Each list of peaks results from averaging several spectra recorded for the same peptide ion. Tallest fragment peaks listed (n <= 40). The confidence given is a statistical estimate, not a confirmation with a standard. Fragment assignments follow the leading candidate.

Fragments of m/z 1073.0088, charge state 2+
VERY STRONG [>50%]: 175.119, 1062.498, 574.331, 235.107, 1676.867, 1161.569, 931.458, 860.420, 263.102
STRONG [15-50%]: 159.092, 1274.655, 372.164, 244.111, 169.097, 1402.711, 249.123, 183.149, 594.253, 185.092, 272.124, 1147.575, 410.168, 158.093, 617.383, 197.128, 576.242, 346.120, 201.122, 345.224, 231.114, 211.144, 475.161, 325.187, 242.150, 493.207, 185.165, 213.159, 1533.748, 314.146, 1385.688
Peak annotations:
158.093	y1-NH3
175.119	y1
185.165	LV-CO internal
213.159	LV internal
231.114	VM internal
235.107	a2
242.150	QL internal
249.123	FT internal
263.102	b2
345.224	y3
410.168	b3
493.207	b4-H2O
574.331	y5
594.253	b5-H2O
860.420	y8
931.458	y9
1062.498	y10
1161.569	y11
1274.655	y12
1385.688	y13-NH3
1402.711	y13
1533.748	y14
Best candidate: DFFTTMQLVMAGNDTQGLR
Match probability: 0.99
Runners-up: none
Formula: C92H145N25O30S2
Calculated monoisotopic mass: 2144.0031 Da
Matched intensity: 66%
Backbone bonds with an ion: 12 of 18
Order not shown by the fragments: D1-F2, G12-D14, T15-Q16, G17-L18

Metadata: Organism(s): Escherichia coli. The fragments were produced by HCD.